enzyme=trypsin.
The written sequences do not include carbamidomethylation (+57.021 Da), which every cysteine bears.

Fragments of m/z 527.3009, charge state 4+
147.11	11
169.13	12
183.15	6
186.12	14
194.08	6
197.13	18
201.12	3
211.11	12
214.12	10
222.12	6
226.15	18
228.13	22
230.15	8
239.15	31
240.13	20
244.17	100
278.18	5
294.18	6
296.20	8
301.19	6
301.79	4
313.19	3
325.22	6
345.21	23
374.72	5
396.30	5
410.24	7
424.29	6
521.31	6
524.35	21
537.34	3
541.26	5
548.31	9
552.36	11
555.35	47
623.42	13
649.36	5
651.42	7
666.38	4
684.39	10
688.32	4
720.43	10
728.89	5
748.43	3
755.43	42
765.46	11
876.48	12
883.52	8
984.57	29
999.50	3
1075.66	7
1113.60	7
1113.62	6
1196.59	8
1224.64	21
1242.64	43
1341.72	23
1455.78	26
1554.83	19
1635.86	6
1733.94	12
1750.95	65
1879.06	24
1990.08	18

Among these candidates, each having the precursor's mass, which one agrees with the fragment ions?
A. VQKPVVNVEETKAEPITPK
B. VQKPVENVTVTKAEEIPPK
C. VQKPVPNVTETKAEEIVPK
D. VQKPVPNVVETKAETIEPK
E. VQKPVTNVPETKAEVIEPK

Choose A, VQKPVVNVEETKAEPITPK. Ion types: b and y; matched: 19 for A, 6 for B, 6 for C, 6 for D and 6 for E.

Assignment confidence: 99%
Peak assignments: [(244.17, "y(2)+"), (1750.95, "y(16)+"), (555.35, "y(5)+"), (1242.64, "y(11)+"), (755.43, "y(7)+"), (984.57, "y(9)+"), (1455.78, "y(13)+"), (1879.06, "y(17)+"), (1341.72, "y(12)+"), (345.21, "y(3)+"), (228.13, "b(2)+"), (524.35, "a(5)+"), (1224.64, "y(11)-H2O+"), (1554.83, "y(14)+"), (1990.08, "y(18)-NH3+"), (226.15, "y(2)-H2O+"), (186.12, "internal VN-CO"), (623.42, "a(6)+"), (1733.94, "y(16)-NH3+"), (211.11, "b(2)-NH3+"), (765.46, "b(7)+"), (552.36, "b(5)+"), (214.12, "internal VN"), (684.39, "y(6)+"), (548.31, "y(10)-H2O++"), (296.20, "internal PVV"), (883.52, "y(8)+"), (230.15, "internal TK"), (651.42, "b(6)+"), (410.24, "internal PVVN"), (301.19, "internal TKA"), (325.22, "internal KPV"), (424.29, "internal KPVV"), (1113.62, "y(10)+"), (278.18, "y(5)++"), (374.72, "b(7)-NH3++"), (666.38, "y(6)-H2O+"), (748.43, "b(7)-NH3+"), (537.34, "y(5)-H2O+")]